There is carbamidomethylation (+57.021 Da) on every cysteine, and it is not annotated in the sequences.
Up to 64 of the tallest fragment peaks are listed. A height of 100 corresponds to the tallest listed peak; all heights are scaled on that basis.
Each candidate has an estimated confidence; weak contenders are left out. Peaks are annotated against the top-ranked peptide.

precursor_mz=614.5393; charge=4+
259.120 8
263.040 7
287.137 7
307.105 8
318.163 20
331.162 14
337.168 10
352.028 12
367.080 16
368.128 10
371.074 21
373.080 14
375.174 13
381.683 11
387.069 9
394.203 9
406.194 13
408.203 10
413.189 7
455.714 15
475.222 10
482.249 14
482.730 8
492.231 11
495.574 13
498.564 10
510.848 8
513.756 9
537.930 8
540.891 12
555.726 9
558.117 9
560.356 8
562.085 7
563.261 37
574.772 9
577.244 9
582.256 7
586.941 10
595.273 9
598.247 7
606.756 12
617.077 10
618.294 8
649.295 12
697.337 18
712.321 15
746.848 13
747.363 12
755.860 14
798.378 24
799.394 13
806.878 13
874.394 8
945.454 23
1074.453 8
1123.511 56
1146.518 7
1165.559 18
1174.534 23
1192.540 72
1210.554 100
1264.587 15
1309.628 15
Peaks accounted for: 408.203 = y4, 697.337 = y7, 798.378 = y8, 945.454 = y9, 1146.518 = y11, 649.295 = b6, 1123.511 = b11, 375.174 = b11(3+), 1210.554 = b12, 1309.628 = b13, 712.321 = b14(2+), 475.222 = b14(3+), 755.860 = b15(2+), 586.941 = b17(3+), 492.231 = y5-NH3, 1192.540 = b12-H2O, 746.848 = b15-H2O(2+)
Candidates, best first:
1. TSSHVHSSSVNSVNSFTSTTSSSK | 90%
Precursor mass error: +0.9 ppm
Cleavages seen: 9 of 23
Protein: Serine/threonine-protein kinase Haspin homolog ALK2 (ALK2, P32789)

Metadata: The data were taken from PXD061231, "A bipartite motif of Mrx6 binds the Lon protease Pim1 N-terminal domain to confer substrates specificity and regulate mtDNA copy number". In terms of species, the sample is from Saccharomyces cerevisiae. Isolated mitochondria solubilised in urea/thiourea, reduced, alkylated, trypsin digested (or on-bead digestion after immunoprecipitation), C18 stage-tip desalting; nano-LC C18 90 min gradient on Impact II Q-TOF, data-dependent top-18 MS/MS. Protein digestion was performed with trypsin. Run on impact II. These are deconvoluted peaks, so an ion of higher charge, the precursor included, can appear at its 1+ m/z.